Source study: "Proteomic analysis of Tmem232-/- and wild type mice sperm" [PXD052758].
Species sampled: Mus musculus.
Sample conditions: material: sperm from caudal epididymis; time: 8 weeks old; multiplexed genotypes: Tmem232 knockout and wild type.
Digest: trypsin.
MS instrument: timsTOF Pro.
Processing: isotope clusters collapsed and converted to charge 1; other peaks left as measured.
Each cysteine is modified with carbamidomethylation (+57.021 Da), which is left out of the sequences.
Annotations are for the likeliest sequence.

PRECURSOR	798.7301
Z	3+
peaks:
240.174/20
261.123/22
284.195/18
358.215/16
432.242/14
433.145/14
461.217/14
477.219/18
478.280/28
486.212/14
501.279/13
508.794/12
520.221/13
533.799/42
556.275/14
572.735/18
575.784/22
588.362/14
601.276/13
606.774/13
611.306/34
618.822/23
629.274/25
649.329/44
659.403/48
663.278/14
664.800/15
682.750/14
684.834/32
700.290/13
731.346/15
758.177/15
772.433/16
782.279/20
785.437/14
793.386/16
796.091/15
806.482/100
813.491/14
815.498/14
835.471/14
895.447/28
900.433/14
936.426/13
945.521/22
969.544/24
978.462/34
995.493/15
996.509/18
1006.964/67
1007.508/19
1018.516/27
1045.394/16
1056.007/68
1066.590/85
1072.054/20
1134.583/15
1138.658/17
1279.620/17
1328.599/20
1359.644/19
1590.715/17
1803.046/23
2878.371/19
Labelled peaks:
806.482: y8
1066.590: y10
1056.007: y20^2
659.403: y7
533.799: y10^2
969.544: y9
1328.599: b13
284.195: b3
588.362: y6
936.426: b9
Call: IGIVGGCQEYTGAPYFAGISALK, carrying a sodium ion in place of a proton (+21.982 Da) at an undetermined site
Conf.: 0.40
Observed mass: 2393.168 Da